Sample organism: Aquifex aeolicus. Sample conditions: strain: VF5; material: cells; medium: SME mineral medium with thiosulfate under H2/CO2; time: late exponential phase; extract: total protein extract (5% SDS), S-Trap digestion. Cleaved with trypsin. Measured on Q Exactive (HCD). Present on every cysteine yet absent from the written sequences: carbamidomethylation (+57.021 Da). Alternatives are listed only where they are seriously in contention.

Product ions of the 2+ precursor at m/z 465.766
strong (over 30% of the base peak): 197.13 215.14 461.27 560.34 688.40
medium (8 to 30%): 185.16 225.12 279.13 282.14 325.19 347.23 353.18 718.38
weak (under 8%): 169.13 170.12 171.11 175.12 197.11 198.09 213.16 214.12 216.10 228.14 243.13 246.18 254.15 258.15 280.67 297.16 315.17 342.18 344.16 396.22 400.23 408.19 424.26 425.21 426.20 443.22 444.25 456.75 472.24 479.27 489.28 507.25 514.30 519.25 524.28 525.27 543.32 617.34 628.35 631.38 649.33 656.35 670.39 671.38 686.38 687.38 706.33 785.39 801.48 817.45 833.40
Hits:
1. EIGAVNTVK (secure, 99%)
Mods: none
Explained intensity: 63%
Bond coverage: 7 of 8
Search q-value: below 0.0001
Protein match: Shikimate dehydrogenase (NADP(+)) (aroE, O67049)
Protein's organism: Aquifex aeolicus
Peak identities: y2+ 246.18; y3+ 347.23; y4+ 461.27; y5+ 560.34; y5++ 280.67; y6+ 631.38; y7+ 688.40; y8+ 801.48; b2+ 243.13; y4-NH3+ 444.25; y5-NH3+ 543.32; y7-H2O+ 670.39; y7-NH3+ 671.38; b2-H2O+ 225.12; b3-H2O+ 282.14; b4-H2O+ 353.18; a2+ 215.14; int IG 171.11; int NT-H2O 198.09; int VN 214.12; int NT 216.10; int GAV 228.14; int VNT-H2O 297.16; int VNT 315.17; int GAVN 342.18